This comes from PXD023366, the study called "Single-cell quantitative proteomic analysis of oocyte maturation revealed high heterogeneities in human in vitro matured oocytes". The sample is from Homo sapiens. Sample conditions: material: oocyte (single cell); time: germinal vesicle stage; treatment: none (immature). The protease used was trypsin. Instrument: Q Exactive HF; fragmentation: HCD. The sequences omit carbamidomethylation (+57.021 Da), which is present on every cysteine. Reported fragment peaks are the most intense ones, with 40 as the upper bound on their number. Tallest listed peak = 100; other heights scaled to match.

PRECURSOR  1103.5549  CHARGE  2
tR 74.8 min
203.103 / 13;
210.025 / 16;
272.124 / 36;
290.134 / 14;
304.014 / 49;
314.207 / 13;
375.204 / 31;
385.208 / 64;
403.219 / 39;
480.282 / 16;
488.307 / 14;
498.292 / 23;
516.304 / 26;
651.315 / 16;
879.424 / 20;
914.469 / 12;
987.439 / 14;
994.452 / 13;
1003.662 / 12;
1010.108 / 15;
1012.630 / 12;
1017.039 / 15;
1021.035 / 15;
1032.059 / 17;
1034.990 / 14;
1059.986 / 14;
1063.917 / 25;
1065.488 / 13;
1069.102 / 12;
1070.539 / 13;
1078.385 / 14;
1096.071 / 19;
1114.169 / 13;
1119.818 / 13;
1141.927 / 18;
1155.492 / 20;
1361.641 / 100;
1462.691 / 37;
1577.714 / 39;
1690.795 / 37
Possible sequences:
- TTSLILDTPQAADLDEFPMK	0.99
Chemical formula: C97H156N22O34S | Theoretical neutral mass: 2205.0875 Da | Precursor mass error: +3.5 ppm | Share of listed intensity explained: 60% | Protein: Inactive protein-arginine deiminase type-6 (PADI6, Q6TGC4) | Residues: 372-391 | Taxon: Homo sapiens | Precursor neutral mass: 2205.095 Da | Order taken from the database: P9-A11, L14-D15, E16-F17, P18-K20
Assigned peaks:
375.204: y3 +PMK
651.315: y5 +EF
879.424: y7 +LD
994.452: y8 +D
1065.488: y9 +A
1361.641: y12 +PQA
1462.691: y13 +T
1577.714: y14 +D
1690.795: y15 +L
203.103: b2 +TT
290.134: b3 +S
403.219: b4 +L
516.304: b5 +I
272.124: b3-H2O
385.208: b4-H2O
498.292: b5-H2O
488.307: a5
314.207: int. SLI